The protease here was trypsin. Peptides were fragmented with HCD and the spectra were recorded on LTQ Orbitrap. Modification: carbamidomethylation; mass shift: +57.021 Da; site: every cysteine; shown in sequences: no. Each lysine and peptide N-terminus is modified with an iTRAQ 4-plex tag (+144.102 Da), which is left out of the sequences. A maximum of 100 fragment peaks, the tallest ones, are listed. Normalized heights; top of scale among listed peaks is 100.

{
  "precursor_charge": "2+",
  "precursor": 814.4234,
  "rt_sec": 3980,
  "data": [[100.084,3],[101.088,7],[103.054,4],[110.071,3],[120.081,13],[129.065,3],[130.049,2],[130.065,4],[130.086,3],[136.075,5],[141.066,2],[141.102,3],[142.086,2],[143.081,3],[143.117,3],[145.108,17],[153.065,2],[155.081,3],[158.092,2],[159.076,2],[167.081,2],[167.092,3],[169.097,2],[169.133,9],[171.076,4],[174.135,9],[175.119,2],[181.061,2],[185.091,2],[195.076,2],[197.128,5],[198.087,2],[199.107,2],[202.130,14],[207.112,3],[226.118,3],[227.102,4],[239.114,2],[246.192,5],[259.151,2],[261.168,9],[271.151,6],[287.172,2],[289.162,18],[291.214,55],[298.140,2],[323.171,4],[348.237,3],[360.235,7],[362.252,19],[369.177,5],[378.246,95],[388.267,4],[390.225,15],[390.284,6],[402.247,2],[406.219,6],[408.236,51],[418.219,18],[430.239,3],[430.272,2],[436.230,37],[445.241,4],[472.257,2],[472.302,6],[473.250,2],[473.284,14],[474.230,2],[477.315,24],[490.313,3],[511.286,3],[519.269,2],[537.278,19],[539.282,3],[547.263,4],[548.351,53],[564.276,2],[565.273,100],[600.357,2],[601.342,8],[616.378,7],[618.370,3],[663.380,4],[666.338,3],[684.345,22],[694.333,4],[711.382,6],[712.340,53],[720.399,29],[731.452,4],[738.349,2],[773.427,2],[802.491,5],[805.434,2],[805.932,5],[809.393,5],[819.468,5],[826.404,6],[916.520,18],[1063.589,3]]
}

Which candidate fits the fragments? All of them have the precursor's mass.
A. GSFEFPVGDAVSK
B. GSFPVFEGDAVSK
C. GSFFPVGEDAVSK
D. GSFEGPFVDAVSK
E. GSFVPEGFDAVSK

Option A, GSFEFPVGDAVSK. Looking at matched b and y ions, we get 15 for A, 9 for B, 8 for C, 10 for D and 8 for E.

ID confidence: very likely, 90%
Ion assignments: 120.08 (imm(F)), 145.11 (whole tag), 169.13 (int PV-CO), 174.14 (a1), 197.13 (int PV), 202.13 (b1), 261.17 (a2), 271.15 (b2-H2O), 289.16 (b2), 291.21 (y1), 360.24 (y2-H2O), 369.18 (int PVGD), 378.25 (y2), 408.24 (a3), 418.22 (b3-H2O), 436.23 (b3), 477.32 (y3), 537.28 (a4), 539.28 (int PVGDAV), 547.26 (b4-H2O), 548.35 (y4), 565.27 (b4), 663.38 (y5), 684.35 (a5), 694.33 (b5-H2O), 712.34 (b5), 720.40 (y6), 809.39 (b6), 819.47 (y7), 916.52 (y8), 1063.59 (y9)